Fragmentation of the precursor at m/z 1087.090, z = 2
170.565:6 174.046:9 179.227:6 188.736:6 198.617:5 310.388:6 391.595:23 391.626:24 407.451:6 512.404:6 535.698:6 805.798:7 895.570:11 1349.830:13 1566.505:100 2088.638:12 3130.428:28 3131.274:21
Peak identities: 895.570: y_9, 1349.830: y_14
Ranked matches:
- DFYGGNGIVGAQVPLGVGIALR | 60%
- none of these | 40%
Neutral mass: 2172.165 Da

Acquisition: Sample: Schistosoma mansoni. The proteins were cleaved with trypsin. Note that the instrument was Q Exactive HF.